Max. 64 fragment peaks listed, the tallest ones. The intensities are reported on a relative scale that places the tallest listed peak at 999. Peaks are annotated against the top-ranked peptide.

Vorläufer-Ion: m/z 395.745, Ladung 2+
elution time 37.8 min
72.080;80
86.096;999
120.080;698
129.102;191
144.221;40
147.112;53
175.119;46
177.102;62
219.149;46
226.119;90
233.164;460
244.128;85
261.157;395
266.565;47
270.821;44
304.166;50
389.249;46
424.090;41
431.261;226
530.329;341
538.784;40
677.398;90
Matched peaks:
y1: 147.112
y4: 431.261
y6: 677.398
b2: 261.157
b5: 530.329
y1-H2O: 129.102
y2-NH3: 244.128
a2: 233.164
int(FVG): 304.166
imm V: 72.080
imm L/I: 86.096
imm F: 120.080
Putative peptide: LFVGLNK - good
Mods: none; Formula: C38H63N9O9; Calculated monoisotopic mass: 789.4749 Da; Explained intensity: 88%; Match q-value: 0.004; Residues the ladder does not order: G4-L5

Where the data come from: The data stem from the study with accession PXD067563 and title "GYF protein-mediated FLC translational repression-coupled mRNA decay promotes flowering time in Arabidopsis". This one is from Arabidopsis thaliana. Recorded for this sample: material: seedlings; time: 1 week old; genotype: gyf-1 complemented with pGYF1-GYF1-GFP; treatment: GFP-Trap pull-down; extract: GFP-Trap immunoprecipitate, on-bead digest. Digestion of the proteins employed trypsin. Tandem mass spectra were obtained on Orbitrap Eclipse by means of HCD fragmentation.